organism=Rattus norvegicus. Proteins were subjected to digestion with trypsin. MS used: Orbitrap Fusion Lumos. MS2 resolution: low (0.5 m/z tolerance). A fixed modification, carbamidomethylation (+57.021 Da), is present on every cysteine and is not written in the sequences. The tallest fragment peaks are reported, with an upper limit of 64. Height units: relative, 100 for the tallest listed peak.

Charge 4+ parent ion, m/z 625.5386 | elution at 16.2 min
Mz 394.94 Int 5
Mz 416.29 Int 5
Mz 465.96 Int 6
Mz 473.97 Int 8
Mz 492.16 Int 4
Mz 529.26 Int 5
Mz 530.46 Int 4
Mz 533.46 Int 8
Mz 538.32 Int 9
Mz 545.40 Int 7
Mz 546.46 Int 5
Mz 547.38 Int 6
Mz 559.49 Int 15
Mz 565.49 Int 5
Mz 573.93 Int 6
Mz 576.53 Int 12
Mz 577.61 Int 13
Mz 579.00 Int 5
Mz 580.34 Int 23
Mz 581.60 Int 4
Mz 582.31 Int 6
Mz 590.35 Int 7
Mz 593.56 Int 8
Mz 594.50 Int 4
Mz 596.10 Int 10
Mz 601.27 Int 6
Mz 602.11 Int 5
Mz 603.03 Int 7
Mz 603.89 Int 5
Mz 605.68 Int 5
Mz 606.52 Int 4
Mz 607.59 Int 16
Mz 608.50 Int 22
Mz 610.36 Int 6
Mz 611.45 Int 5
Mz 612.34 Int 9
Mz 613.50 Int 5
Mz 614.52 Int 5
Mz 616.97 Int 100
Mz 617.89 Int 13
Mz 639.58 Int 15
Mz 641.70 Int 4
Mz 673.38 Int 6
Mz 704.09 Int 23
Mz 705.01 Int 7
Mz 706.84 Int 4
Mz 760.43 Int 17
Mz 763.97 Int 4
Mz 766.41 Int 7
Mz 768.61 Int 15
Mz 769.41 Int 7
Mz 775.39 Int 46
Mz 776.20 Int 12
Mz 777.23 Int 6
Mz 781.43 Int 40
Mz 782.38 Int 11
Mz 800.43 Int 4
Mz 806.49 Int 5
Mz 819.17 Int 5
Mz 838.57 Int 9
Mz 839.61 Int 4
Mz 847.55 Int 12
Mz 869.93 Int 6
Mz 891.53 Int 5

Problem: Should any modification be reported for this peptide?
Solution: No modification to report.

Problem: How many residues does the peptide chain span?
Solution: Residues: 23.

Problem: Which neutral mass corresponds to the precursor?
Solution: 2498.125 Da, i.e. (m/z − 1.00728) × 4.

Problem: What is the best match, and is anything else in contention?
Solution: SASKSESEGTEESMETLQKPSEK, secure, 98%

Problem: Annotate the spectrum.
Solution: b11-H2O++ (538.32), b6 (590.35), y10++ (596.10), y16+++ (608.50), y11++ (639.58), y12++ (704.09), y13++ (768.61), y21+++ (781.43), b8 (806.49), y15-H2O++ (838.57), y15++ (847.55)

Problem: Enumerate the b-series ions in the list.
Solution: b6 and b8.

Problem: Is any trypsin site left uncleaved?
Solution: It contains 1, located after K4.